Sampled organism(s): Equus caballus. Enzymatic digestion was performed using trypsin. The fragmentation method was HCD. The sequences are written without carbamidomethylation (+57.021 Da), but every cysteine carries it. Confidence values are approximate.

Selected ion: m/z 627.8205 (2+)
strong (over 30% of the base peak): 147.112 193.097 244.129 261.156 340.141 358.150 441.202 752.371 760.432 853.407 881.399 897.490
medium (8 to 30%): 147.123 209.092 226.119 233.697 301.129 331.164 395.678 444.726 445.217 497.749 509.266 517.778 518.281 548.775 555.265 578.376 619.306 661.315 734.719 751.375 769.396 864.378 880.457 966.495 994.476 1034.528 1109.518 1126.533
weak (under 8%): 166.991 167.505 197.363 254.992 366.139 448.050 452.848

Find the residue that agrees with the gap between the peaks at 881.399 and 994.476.
With a residue mass of 113.084, leucine or isoleucine (L/I) matches the gap of 113.077.

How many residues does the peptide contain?
Peptide length = 10 residues.

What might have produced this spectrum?
GYHHRTEINK
How sure: 0.85
Alternatives: GYHHRTELNK (0.15)
These differ only by I and L, which have the same mass.

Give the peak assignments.
147.112 = y1+ | 261.156 = y2+ | 760.432 = y6+ | 897.490 = y7+ | 517.778 = y8++ | 358.150 = b3+ | 752.371 = b6+ | 881.399 = b7+ | 441.202 = b7++ | 994.476 = b8+ | 497.749 = b8++ | 244.129 = y2-NH3+ | 880.457 = y7-NH3+ | 509.266 = y8-NH3++ | 340.141 = b3-H2O+ | 864.378 = b7-NH3+ | 193.097 = a2+ | 853.407 = a7+ | 966.495 = a8+ | 619.306 = prec-NH3++ | 301.129 = YH internal

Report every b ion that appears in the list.
b3, b6, b7 and b8.

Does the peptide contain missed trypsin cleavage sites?
The peptide has 1, after R5.